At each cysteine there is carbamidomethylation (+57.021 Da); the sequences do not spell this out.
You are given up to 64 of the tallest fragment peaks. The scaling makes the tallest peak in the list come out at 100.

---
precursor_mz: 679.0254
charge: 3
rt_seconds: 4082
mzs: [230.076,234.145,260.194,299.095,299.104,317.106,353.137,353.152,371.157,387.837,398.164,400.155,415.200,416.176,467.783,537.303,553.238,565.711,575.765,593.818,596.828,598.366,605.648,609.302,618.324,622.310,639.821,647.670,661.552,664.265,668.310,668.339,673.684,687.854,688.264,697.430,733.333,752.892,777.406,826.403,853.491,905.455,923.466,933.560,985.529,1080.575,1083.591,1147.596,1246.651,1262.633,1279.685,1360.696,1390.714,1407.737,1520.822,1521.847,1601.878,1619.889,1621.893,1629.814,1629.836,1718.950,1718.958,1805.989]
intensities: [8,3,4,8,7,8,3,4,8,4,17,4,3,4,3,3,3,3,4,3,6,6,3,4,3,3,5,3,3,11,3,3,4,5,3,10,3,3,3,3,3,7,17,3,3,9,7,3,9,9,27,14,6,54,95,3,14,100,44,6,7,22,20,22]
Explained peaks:
y2 260.194
y4 537.303
y5 668.339
y7 826.403
y8 923.466
y10(2+) 596.828
y11 1279.685
y12 1407.737
y13 1520.822
y14 1619.889
y15 1718.958
y16 1805.989
b2 230.076
b3 317.106
b4 416.176
y8-H2O 905.455
y12-NH3 1390.714
y14-H2O 1601.878
b3-H2O 299.095
b4-H2O 398.164
Best hit: DNSVVLQSLRPGTMYNIK (almost certain)
Molecular formula: C88H147N25O28S
Theoretical neutral mass: 2034.0568 Da
Cleavages seen: 12 of 17
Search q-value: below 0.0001
Observed mass: 2034.054 Da
Order not shown by the fragments: D1-N2, L9-R10, G12-T13, Y15-N16, I17-K18

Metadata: Proteins were proteolysed with trypsin. Data acquired on timsTOF Pro.